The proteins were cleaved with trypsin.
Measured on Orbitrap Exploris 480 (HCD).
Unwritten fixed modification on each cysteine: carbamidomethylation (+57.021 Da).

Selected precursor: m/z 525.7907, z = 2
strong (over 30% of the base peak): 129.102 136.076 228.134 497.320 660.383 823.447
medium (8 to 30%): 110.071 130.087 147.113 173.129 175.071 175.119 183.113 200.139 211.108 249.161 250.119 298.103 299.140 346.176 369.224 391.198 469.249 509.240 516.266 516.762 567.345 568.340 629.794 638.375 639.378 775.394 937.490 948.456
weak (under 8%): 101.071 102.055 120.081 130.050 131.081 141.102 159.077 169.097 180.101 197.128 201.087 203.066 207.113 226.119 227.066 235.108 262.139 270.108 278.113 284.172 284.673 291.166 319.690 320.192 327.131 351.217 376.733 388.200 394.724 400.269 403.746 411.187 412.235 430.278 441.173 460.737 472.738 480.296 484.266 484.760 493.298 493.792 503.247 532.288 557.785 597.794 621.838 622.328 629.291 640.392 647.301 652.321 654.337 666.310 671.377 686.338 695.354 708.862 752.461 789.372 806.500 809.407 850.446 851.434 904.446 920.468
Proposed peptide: INYYPPRK
Confidence in the match: 99%
Molecular formula: C50H75N13O12; Explained intensity: 53%; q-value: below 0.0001; Precursor neutral mass: 1049.567 Da; Residues whose order the peaks leave open: P6-R7
Peak identities: 129.102 y1-H2O; 130.087 y1-NH3; 136.076 Y immonium; 147.113 y1; 200.139 a2; 211.108 b2-NH3; 228.134 b2; 249.161 y4 2+; 250.119 int NY-CO; 278.113 int NY; 351.217 int PPR; 391.198 b3; 400.269 y3; 460.737 y7-NH3 2+; 469.249 y7 2+; 480.296 y4-NH3; 497.320 y4; 660.383 y5; 823.447 y6; 920.468 y7-NH3; 937.490 y7